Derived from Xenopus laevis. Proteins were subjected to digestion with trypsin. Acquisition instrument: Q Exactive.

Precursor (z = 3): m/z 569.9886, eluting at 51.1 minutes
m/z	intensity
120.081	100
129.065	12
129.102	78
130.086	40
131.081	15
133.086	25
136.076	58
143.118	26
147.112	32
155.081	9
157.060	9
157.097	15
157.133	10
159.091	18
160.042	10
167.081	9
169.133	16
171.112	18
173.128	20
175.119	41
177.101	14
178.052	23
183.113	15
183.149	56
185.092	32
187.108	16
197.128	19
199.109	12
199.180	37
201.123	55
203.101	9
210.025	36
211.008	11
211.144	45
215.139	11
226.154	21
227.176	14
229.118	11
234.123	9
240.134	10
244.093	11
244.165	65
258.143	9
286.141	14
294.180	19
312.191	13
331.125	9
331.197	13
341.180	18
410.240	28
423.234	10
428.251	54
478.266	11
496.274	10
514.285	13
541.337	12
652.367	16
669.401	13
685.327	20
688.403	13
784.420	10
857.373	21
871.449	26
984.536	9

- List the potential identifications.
  TTTPLPLLSDQLPSPK
Assignment confidence: 99%
Runners-up: none

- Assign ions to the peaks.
  147.11 -> y(1) +K, 244.17 -> y(2) +P, 331.20 -> y(3) +S, 428.25 -> y(4) +P, 541.34 -> y(5) +L, 784.42 -> y(7) +DQ, 871.45 -> y(8) +S, 984.54 -> y(9) +L, 203.10 -> b(2) +TT, 514.29 -> b(5) +TPL, 129.10 -> y(1)-H2O, 130.09 -> y(1)-NH3, 226.15 -> y(2)-H2O, 157.10 -> y(3)-H2O 2+, 410.24 -> y(4)-H2O, 652.37 -> y(6)-NH3, 185.09 -> b(2)-H2O, 286.14 -> b(3)-H2O, 496.27 -> b(5)-H2O, 294.18 -> internal TPL-H2O, 312.19 -> internal TPL, 331.13 -> internal SDQ

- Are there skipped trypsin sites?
  None present.

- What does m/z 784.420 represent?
  The peak at m/z 784.420 belongs to y(7), i.e. the last 7 residues (DQLPSPK), charge 1+.

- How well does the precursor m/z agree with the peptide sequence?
  Compared with the calculated m/z (569.9891), the error amounts to -0.9 ppm.

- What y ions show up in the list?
  y1, y2, y3, y4, y5, y7, y8 and y9.